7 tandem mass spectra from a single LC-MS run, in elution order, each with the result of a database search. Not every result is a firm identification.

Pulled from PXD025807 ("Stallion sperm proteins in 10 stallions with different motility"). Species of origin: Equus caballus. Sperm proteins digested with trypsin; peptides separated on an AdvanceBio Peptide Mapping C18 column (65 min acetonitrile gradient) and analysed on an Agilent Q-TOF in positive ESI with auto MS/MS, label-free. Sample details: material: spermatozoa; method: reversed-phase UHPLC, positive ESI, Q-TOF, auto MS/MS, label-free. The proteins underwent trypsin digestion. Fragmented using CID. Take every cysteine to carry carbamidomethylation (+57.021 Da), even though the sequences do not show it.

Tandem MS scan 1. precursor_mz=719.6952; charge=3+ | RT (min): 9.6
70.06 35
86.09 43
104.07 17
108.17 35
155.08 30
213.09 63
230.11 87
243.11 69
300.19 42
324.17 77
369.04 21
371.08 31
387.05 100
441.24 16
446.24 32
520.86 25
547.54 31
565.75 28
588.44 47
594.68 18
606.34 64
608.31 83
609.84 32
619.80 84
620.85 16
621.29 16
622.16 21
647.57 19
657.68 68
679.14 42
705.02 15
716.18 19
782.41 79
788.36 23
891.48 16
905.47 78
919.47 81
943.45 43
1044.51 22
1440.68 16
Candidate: GPSSRPLSHPPTPNASQPSSR
Chance of being right: 90%
Source protein: Uncharacterized protein (A0A9L0RLM6) | Order not fixed by the main ion series: G1-P2, S3-S8, P13-Q17, P18-R21
Fragment matches:
70.06 35 immonium P
86.09 43 immonium L/I
104.07 17 ?
108.17 35 ?
155.08 30 b2
213.09 63 ?
230.11 87 ?
243.11 69 ?
300.19 42 ?
324.17 77 ?
369.04 21 ?
371.08 31 ?
387.05 100 ?
441.24 16 ?
446.24 32 y4
520.86 25 ?
547.54 31 ?
565.75 28 ?
588.44 47 ?
594.68 18 ?
606.34 64 ?
608.31 83 ?
609.84 32 ?
619.80 84 y12²⁺
620.85 16 ?
621.29 16 ?
622.16 21 ?
647.57 19 ?
657.68 68 ?
679.14 42 ?
705.02 15 ?
716.18 19 ?
782.41 79 b8
788.36 23 ?
891.48 16 ?
905.47 78 ?
919.47 81 b9
943.45 43 y9
1044.51 22 y10
1440.68 16 ?

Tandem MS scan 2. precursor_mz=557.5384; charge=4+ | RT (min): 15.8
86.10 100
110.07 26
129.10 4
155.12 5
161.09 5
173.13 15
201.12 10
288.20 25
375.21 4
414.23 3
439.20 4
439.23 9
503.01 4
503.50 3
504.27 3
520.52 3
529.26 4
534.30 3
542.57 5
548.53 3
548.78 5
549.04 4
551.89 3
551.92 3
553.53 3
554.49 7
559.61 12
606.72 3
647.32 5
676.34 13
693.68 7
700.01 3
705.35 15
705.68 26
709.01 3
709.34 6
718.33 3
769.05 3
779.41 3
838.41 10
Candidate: LSTLHPIVNHPHYEDADLR
Chance of being right: 90%
Source protein: Dpy-19 like 2 (DPY19L2, A0A3Q2GVU4) | Order not fixed by the main ion series: T3-H5, P6-Y13, E14-D17, L18-R19
Fragment matches:
86.10 100 immonium L/I
110.07 26 immonium H
129.10 4 ?
155.12 5 ?
161.09 5 ?
173.13 15 a2
201.12 10 b2
288.20 25 y2
375.21 4 ?
414.23 3 ?
439.20 4 ?
439.23 9 int. STLH
503.01 4 ?
503.50 3 ?
504.27 3 ?
520.52 3 ?
529.26 4 y18⁴⁺
534.30 3 ?
542.57 5 ?
548.53 3 ?
548.78 5 ?
549.04 4 ?
551.89 3 ?
551.92 3 ?
553.53 3 ?
554.49 7 ?
559.61 12 ?
606.72 3 ?
647.32 5 b17³⁺
676.34 13 y17³⁺
693.68 7 ?
700.01 3 ?
705.35 15 y18³⁺
705.68 26 y18³⁺ iso1
709.01 3 ?
709.34 6 ?
718.33 3 y6
769.05 3 ?
779.41 3 ?
838.41 10 y14²⁺

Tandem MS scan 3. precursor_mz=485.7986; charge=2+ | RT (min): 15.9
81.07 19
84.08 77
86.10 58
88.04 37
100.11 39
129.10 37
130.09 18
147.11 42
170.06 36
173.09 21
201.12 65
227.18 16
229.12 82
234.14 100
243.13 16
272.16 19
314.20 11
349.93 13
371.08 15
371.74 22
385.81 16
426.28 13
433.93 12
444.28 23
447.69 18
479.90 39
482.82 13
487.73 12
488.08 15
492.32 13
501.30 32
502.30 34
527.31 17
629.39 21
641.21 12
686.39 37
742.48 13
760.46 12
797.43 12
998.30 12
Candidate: DLIKGPLSK
Chance of being right: 99%
Source protein: Coiled-coil domain containing 105 (CCDC105, A0A3Q2HKU9) | Order not fixed by the main ion series: D1-L2, P6-L7
Fragment matches:
81.07 19 ?
84.08 77 immonium K-NH3
86.10 58 immonium L/I
88.04 37 a1
100.11 39 ?
129.10 37 y1-H2O
130.09 18 y1-NH3
147.11 42 y1
170.06 36 ?
173.09 21 ?
201.12 65 a2
227.18 16 ?
229.12 82 b2
234.14 100 y2
243.13 16 ?
272.16 19 ?
314.20 11 a3
349.93 13 ?
371.08 15 ?
371.74 22 y7²⁺
385.81 16 ?
426.28 13 y4-H2O
433.93 12 ?
444.28 23 y4
447.69 18 ?
479.90 39 ?
482.82 13 ?
487.73 12 ?
488.08 15 ?
492.32 13 ?
501.30 32 y5
502.30 34 ?
527.31 17 b5
629.39 21 y6
641.21 12 ?
686.39 37 ?
742.48 13 y7
760.46 12 ?
797.43 12 ?
998.30 12 ?

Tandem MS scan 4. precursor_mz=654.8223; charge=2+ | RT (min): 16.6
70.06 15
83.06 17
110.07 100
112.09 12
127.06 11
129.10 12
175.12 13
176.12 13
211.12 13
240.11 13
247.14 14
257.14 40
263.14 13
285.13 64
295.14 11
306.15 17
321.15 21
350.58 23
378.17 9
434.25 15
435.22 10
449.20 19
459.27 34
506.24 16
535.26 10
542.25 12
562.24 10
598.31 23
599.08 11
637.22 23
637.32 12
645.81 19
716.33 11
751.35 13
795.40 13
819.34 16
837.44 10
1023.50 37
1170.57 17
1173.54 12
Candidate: ARDEIFAAEMR
Chance of being right: 80%
Fragment matches:
70.06 15 ?
83.06 17 ?
110.07 100 ?
112.09 12 immonium R-NH3
127.06 11 ?
129.10 12 ?
175.12 13 y1
176.12 13 ?
211.12 13 ?
240.11 13 ?
247.14 14 ?
257.14 40 ?
263.14 13 ?
285.13 64 ?
295.14 11 ?
306.15 17 ?
321.15 21 ?
350.58 23 ?
378.17 9 ?
434.25 15 ?
435.22 10 ?
449.20 19 ?
459.27 34 ?
506.24 16 y4
535.26 10 ?
542.25 12 ?
562.24 10 ?
598.31 23 ?
599.08 11 ?
637.22 23 ?
637.32 12 ?
645.81 19 precursor-H2O²⁺
716.33 11 ?
751.35 13 ?
795.40 13 ?
819.34 16 ?
837.44 10 y7
1023.50 37 ?
1170.57 17 ?
1173.54 12 ?

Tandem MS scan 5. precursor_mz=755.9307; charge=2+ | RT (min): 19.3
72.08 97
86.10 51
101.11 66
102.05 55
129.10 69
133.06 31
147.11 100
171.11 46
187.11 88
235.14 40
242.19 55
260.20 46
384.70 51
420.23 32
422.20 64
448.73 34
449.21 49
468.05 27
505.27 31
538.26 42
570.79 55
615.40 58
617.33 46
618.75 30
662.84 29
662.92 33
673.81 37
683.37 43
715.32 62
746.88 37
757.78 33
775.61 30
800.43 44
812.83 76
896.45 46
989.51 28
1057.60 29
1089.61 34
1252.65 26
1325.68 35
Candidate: AGVARPQTDLLELK
Chance of being right: 90%
Source protein: Sperm microtubule inner protein 4 (SPMIP4, F6XPI7) | Order not fixed by the main ion series: A1-D9, L11-E12
Fragment matches:
72.08 97 immonium V
86.10 51 immonium L/I
101.11 66 immonium K
102.05 55 ?
129.10 69 ?
133.06 31 ?
147.11 100 y1
171.11 46 ?
187.11 88 ?
235.14 40 ?
242.19 55 ?
260.20 46 y2
384.70 51 ?
420.23 32 ?
422.20 64 ?
448.73 34 b9²⁺
449.21 49 ?
468.05 27 ?
505.27 31 b10²⁺
538.26 42 ?
570.79 55 ?
615.40 58 y5
617.33 46 b12-H2O²⁺
618.75 30 ?
662.84 29 ?
662.92 33 ?
673.81 37 ?
683.37 43 ?
715.32 62 ?
746.88 37 ?
757.78 33 ?
775.61 30 ?
800.43 44 ?
812.83 76 ?
896.45 46 b9
989.51 28 ?
1057.60 29 ?
1089.61 34 ?
1252.65 26 ?
1325.68 35 ?

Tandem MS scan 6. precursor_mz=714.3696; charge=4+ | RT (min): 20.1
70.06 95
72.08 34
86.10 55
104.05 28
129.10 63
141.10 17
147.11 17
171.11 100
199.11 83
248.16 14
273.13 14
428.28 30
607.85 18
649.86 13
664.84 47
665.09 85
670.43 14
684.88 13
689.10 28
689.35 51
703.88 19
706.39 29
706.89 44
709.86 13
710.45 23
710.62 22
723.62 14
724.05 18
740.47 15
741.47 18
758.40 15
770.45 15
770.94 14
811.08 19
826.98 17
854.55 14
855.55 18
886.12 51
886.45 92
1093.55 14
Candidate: TPPQTCPMASMIKPPTQTRPAAMITK
Chance of being right: 90%
Order not fixed by the main ion series: P3-Q4, T5-C6, P7-M11, I12-K13, P14-I24
Fragment matches:
70.06 95 immonium P
72.08 34 ?
86.10 55 immonium L/I
104.05 28 immonium M
129.10 63 y1-H2O
141.10 17 ?
147.11 17 y1
171.11 100 a2
199.11 83 b2
248.16 14 y2
273.13 14 ?
428.28 30 ?
607.85 18 ?
649.86 13 ?
664.84 47 y24⁴⁺
665.09 85 y24⁴⁺ iso1
670.43 14 ?
684.88 13 ?
689.10 28 y25⁴⁺
689.35 51 y25⁴⁺ iso1
703.88 19 ?
706.39 29 y13²⁺
706.89 44 y13²⁺ iso1
709.86 13 precursor-H2O⁴⁺
710.45 23 ?
710.62 22 ?
723.62 14 ?
724.05 18 y20³⁺
740.47 15 ?
741.47 18 ?
758.40 15 ?
770.45 15 ?
770.94 14 ?
811.08 19 y22³⁺
826.98 17 y15²⁺
854.55 14 ?
855.55 18 ?
886.12 51 y24³⁺
886.45 92 y24³⁺ iso1
1093.55 14 ?

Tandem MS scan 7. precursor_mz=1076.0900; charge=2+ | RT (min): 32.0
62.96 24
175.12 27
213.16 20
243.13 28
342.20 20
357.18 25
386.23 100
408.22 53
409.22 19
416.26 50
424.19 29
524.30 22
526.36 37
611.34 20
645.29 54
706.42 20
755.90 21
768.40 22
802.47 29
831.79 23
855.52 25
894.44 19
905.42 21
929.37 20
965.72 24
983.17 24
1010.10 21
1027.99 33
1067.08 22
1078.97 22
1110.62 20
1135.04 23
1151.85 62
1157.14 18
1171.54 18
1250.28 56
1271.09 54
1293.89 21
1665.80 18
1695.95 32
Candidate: VLELVSTIWDSELHIAGLR
Chance of being right: 65%
Fragment matches:
62.96 24 ?
175.12 27 y1
213.16 20 b2
243.13 28 ?
342.20 20 b3
357.18 25 ?
386.23 100 ?
408.22 53 ?
409.22 19 ?
416.26 50 y4
424.19 29 ?
524.30 22 ?
526.36 37 ?
611.34 20 ?
645.29 54 ?
706.42 20 ?
755.90 21 y13²⁺
768.40 22 ?
802.47 29 ?
831.79 23 ?
855.52 25 b8
894.44 19 ?
905.42 21 ?
929.37 20 ?
965.72 24 ?
983.17 24 ?
1010.10 21 ?
1027.99 33 ?
1067.08 22 precursor-H2O²⁺
1078.97 22 ?
1110.62 20 ?
1135.04 23 ?
1151.85 62 ?
1157.14 18 ?
1171.54 18 ?
1250.28 56 ?
1271.09 54 ?
1293.89 21 ?
1665.80 18 ?
1695.95 32 ?